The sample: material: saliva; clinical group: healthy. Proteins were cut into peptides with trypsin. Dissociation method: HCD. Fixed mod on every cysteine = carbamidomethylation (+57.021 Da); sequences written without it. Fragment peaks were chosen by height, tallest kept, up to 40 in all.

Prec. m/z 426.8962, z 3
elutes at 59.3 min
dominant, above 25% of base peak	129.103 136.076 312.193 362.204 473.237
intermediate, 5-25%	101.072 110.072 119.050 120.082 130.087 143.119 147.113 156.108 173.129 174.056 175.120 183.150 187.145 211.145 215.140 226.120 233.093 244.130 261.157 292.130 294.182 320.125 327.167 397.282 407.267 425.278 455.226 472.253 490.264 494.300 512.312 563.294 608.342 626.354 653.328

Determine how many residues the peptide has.
Residues: 11.

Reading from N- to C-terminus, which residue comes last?
Lysine (K)

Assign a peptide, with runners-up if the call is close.
PLTLSNYQTNK
Probability correct: 99%

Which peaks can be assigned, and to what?
147.113 = y(1), 261.157 = y(2), 362.204 = y(3), 490.264 = y(4), 653.328 = y(5), 327.167 = y(5)++, 211.145 = b(2), 312.193 = b(3), 425.278 = b(4), 512.312 = b(5), 626.354 = b(6), 129.103 = y(1)-H2O, 130.087 = y(1)-NH3, 244.130 = y(2)-NH3, 472.253 = y(4)-H2O, 473.237 = y(4)-NH3, 294.182 = b(3)-H2O, 407.267 = b(4)-H2O, 494.300 = b(5)-H2O, 608.342 = b(6)-H2O, 183.150 = a(2), 397.282 = a(4), 187.145 = int(LT-CO), 215.140 = int(LT), 292.130 = int(YQ), 101.072 = imm(Q), 136.076 = imm(Y)

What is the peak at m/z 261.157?
The ion at m/z 261.157 is y(2), corresponding to the last 2 residues (NK), charge 1+.

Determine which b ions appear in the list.
b2, b3, b4, b5 and b6.